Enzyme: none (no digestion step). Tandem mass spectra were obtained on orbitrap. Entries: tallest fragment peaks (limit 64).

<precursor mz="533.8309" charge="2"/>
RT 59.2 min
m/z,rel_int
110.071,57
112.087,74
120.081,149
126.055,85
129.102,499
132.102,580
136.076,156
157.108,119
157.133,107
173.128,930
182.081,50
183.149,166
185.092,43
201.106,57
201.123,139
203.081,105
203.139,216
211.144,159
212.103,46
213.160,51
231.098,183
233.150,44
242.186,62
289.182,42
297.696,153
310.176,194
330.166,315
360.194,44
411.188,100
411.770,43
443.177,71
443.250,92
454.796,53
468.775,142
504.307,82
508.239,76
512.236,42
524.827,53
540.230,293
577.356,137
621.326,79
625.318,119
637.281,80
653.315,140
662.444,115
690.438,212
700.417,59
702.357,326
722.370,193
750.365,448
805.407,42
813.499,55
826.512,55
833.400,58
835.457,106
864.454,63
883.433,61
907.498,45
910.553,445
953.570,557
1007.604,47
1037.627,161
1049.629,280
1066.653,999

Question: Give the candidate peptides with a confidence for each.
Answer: RPLARLPML
Confidence: secure

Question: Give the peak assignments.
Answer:
132.10	y(1)
360.19	y(3)
700.42	y(6)
813.50	y(7)
910.55	y(8)
297.70	b(5)^2
577.36	b(5)-NH3
289.18	b(5)-NH3^2
690.44	b(6)-NH3
524.83	parent-H2O^2
1066.65	parent
112.09	R-NH3 immonium

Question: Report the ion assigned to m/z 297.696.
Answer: The identity of the m/z 297.696 peak is b(5)^2: the first 5 residues (RPLAR), charge 2+.